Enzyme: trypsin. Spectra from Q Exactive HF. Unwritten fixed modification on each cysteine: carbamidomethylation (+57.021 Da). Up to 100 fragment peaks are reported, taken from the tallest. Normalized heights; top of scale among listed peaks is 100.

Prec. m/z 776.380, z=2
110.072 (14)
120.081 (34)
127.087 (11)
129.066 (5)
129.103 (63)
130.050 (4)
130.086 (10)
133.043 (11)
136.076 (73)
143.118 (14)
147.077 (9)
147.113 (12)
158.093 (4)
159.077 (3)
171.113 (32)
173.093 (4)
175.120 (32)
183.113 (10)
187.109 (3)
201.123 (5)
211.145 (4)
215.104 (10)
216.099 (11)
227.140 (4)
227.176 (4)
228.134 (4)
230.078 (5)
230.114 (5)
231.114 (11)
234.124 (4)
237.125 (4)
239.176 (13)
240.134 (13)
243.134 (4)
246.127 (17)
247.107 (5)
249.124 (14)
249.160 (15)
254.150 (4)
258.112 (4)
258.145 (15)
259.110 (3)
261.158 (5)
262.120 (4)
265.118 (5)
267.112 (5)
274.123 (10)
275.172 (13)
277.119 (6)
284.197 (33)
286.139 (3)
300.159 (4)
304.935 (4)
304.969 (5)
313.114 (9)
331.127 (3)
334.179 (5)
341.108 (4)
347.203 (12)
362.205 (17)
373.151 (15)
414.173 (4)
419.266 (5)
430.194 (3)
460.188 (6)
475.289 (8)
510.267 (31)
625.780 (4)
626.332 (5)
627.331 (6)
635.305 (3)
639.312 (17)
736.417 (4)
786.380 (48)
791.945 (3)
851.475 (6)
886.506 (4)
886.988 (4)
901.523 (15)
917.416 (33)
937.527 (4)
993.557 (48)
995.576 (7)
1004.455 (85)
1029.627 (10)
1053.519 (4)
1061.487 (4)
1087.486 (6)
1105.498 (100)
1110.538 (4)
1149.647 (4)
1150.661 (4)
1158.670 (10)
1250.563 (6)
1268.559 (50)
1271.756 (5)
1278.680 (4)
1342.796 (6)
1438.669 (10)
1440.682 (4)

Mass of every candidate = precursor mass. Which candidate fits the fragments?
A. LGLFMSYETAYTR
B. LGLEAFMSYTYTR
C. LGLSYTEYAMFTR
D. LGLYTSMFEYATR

Answer D: LGLYTSMFEYATR.

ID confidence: 0.99
Assignments:
120.081	Imm-F
136.076	Imm-Y
143.118	a2
158.093	y1-NH3
171.113	b2
173.093	int(AT)
175.120	y1
237.125	int(YT-CO)
247.107	int(YT-H2O)
249.124	int(FE-CO)
259.110	int(FE-H2O)
265.118	int(YT)
277.119	int(FE)
284.197	b3
334.179	int(GLY)
347.203	y3
510.267	y4
625.780	y10-H2O^2
639.312	y5
786.380	y6
917.416	y7
1004.455	y8
1087.486	y9-H2O
1105.498	y9
1250.563	y10-H2O
1268.559	y10
1438.669	y12
Apparently also in the isolation window: GAVDNTATQEALEKAELLLSQK [z=3] - b2 129.066, y1 147.113, b3 228.134, y2 275.172, y3 362.205, y4 475.289, y9 1029.627, y10 1158.670, y11 1271.756, y12 1342.796